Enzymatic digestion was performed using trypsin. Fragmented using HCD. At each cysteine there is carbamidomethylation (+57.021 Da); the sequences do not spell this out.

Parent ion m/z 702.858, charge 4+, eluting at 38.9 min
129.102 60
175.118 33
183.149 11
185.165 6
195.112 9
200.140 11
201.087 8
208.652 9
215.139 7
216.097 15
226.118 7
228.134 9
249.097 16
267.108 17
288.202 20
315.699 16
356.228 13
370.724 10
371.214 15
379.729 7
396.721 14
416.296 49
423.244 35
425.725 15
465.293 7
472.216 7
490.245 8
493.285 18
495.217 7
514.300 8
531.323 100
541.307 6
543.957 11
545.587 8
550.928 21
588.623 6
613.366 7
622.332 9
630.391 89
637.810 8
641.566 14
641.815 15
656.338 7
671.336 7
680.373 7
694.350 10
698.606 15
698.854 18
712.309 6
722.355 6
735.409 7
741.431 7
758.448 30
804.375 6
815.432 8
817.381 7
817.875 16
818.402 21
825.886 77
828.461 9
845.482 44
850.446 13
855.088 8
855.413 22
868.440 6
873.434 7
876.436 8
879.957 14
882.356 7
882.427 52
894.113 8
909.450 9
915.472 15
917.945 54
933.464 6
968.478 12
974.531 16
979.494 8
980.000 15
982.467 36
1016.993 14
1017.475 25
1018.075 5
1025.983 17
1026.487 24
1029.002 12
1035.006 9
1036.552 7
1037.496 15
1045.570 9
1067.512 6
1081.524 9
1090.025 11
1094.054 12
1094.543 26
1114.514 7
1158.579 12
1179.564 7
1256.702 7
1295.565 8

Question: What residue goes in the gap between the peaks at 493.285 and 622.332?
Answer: It works out to 129.047, which fits glutamate (E) (residue mass 129.043).

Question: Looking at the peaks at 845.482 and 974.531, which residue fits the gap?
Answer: A gap of 129.049 fits glutamate (E), residue mass 129.043.

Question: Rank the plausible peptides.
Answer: KVQHELDEAEERADIAESQVN(deam)KLR
Probability: 0.99

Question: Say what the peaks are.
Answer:
m/z 175.118: y1
m/z 200.140: y3-NH3++
m/z 201.087: int. EA
m/z 208.652: y3++
m/z 216.097: int. SQ
m/z 228.134: int. VQ
m/z 249.097: int. HE-H2O
m/z 267.108: int. HE
m/z 288.202: y2
m/z 315.699: y5++
m/z 356.228: b3
m/z 371.214: y6-NH3++
m/z 379.729: y6++
m/z 416.296: y3
m/z 423.244: y7++
m/z 425.725: b7++
m/z 465.293: a4
m/z 472.216: int. ERAD
m/z 490.245: b8++
m/z 493.285: b4
m/z 495.217: int. HELD
m/z 514.300: y4-NH3
m/z 531.323: y4
m/z 543.957: y14+++
m/z 550.928: b14+++
m/z 588.623: b15+++
m/z 613.366: y5-NH3
m/z 622.332: b5
m/z 630.391: y5
m/z 698.606: p-NH3++++
m/z 698.854: p-NH3++++ isotope
m/z 735.409: b6
m/z 741.431: y6-NH3
m/z 758.448: y6
m/z 815.432: y14++
m/z 817.381: b14-NH3++
m/z 818.402: y21+++
m/z 825.886: b14++
m/z 828.461: y7-NH3
m/z 845.482: y7
m/z 850.446: b7
m/z 873.434: b15-H2O++
m/z 879.957: y15++
m/z 882.427: b15++
m/z 894.113: y23+++
m/z 909.450: b16-NH3++
m/z 915.472: y16++
m/z 917.945: b16++
m/z 974.531: y8
m/z 979.494: b8
m/z 980.000: y17++
m/z 982.467: b17++
m/z 1016.993: b18-H2O++
m/z 1017.475: b18-NH3++
m/z 1025.983: b18++
m/z 1026.487: b18++ isotope
m/z 1029.002: y18-NH3++
m/z 1037.496: y18++
m/z 1045.570: y9
m/z 1090.025: b19++
m/z 1094.054: y19++
m/z 1158.579: y20++
m/z 1179.564: b10

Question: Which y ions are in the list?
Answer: y1, y2, y3, y4, y5, y6, y7, y8, y9, y14, y15, y16, y17, y18, y19, y20, y21 and y23.